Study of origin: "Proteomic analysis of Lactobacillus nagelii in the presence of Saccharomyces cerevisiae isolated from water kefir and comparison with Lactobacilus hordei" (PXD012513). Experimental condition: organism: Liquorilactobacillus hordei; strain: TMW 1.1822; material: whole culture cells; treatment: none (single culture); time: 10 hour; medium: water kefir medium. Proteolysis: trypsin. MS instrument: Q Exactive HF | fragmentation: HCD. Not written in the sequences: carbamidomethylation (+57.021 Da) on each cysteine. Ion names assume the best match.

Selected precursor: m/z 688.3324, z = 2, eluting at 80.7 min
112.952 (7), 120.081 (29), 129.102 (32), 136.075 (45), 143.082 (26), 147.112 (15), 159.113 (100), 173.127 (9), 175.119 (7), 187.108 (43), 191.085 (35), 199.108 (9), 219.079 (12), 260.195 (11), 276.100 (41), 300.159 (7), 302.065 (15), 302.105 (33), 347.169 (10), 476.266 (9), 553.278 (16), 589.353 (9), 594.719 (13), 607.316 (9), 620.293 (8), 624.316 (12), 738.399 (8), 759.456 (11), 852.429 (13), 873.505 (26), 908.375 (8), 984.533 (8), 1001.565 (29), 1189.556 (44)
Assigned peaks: 147.11 -> y(1)+ +K; 553.28 -> y(4)+ +MFQ; 624.32 -> y(5)+ +A; 852.43 -> y(7)+ +DL; 1189.56 -> y(10)+ +SSY; 187.11 -> b(2)+ +SV; 129.10 -> y(1)-H2O+; 159.11 -> a(2)+; 120.08 -> imm. F; 136.08 -> imm. Y
Candidate: SVSSYDLAMFQK
Probability: 90%
Modified residues: none; Formula: C61H94N14O20S; Precursor mass error: +0.9 ppm; Explained intensity: 49%
Apparently also in the isolation window: SMGVQNGLLTDIK (2+), giving 219.08 -> b(2)+; 260.20 -> y(2)+; 276.10 -> b(3)+; 589.35 -> y(5)+; 759.46 -> y(7)+; 873.51 -> y(8)+; 1001.57 -> y(9)+